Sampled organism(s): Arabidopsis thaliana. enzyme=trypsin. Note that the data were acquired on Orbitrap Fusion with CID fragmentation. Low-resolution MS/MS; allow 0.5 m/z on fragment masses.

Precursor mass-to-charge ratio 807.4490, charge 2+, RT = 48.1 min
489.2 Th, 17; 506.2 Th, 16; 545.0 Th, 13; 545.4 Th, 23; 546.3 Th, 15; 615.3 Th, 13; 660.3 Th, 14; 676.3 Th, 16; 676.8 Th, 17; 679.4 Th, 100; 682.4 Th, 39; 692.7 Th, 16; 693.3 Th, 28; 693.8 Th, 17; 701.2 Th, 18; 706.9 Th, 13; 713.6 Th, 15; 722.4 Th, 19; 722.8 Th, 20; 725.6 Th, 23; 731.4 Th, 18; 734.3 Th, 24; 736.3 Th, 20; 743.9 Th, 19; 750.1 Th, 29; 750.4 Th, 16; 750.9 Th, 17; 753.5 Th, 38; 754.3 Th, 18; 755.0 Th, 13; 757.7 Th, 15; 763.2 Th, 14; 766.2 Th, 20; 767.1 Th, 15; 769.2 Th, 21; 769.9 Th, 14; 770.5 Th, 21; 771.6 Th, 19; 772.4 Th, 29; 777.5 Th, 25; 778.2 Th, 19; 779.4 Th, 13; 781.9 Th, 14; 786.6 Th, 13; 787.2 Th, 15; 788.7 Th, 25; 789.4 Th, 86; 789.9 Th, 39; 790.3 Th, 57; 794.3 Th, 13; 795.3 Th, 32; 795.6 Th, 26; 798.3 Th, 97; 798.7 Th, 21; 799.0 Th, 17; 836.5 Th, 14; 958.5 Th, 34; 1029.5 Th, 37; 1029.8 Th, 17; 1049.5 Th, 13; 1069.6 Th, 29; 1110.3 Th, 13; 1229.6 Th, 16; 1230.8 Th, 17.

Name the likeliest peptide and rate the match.
1. VALTSIAYIHPETAK: near certain, 99%

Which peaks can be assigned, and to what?
545.4: y5, 682.4: y6, 722.4: y13^2+, 795.3: y7, 798.3: parent-H2O^2+, 958.5: y8, 1029.5: y9, 1069.6: b10, 1229.6: y11

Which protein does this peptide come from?
Peroxisomal ATPase PEX1 (PEX1, Q9FNP1), residues 228 to 242 (other genes whose proteins hold it: 3).

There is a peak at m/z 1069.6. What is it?
m/z 1069.6 is identified as b10, representing the first 10 residues (VALTSIAYIH), charge 1+.

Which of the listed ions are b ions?
b10.